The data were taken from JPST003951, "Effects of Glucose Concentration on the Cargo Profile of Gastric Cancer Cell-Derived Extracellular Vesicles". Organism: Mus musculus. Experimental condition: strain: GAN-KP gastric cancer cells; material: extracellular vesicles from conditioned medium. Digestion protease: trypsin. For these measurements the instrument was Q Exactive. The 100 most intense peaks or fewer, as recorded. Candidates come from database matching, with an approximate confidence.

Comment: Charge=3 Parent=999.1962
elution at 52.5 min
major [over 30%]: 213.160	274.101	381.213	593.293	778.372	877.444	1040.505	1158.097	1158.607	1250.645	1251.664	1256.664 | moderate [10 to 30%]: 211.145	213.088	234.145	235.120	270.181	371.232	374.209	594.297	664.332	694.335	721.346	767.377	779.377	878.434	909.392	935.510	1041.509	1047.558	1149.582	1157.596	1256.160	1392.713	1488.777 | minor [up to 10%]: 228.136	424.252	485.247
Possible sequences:
1) VLGESPVPHTMLNLKEPLYVGGAPDFSK, probability 90%
Chemical formula: C137H215N33O40S
Cleavages seen: 13 of 27
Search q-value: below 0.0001
Identified fragments:
593.293 → y5
778.372 → y8
1250.645 → y12
1158.097 → b22-NH3++
1040.505 → y10
274.101 → internal GES
213.160 → b2
877.444 → y9
1158.607 → b22-NH3++ isotope
381.213 → y3
594.297 → y5 isotope
1157.596 → y21++
1488.777 → b14
779.377 → y8 isotope
235.120 → internal PH
270.181 → b3
211.145 → internal PL
1041.509 → y10 isotope
374.209 → internal PLY
694.335 → internal PHTMLN
213.088 → internal PD
721.346 → y7
371.232 → internal LKE
664.332 → y6
234.145 → y2
228.136 → internal LN